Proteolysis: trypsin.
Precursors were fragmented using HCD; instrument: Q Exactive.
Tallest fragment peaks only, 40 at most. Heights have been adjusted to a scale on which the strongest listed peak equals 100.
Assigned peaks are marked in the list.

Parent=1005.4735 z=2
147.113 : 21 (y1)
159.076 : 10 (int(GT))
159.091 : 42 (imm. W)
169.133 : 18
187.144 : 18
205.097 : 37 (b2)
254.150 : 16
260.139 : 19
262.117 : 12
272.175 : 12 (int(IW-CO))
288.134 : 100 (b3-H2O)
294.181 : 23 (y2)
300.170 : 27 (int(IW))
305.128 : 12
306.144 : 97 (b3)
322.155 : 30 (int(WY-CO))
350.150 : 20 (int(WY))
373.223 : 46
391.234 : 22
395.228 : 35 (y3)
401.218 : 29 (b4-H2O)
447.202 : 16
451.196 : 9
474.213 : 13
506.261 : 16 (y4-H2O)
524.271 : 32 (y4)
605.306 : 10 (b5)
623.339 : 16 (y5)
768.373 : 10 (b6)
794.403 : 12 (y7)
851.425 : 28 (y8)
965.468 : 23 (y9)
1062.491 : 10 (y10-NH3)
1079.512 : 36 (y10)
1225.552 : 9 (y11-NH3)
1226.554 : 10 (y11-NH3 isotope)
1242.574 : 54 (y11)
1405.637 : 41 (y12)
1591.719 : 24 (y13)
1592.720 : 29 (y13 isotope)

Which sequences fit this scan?
FGTIWYYNNGGNVETFK - 99%

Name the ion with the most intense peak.
That peak, m/z 288.134, is b3-H2O: the first 3 residues (FGT), charge 1+ after loss of water.

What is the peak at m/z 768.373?
m/z 768.373 is labelled b6, which refers to the first 6 residues (FGTIWY), charge 1+.

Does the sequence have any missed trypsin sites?
No missed sites.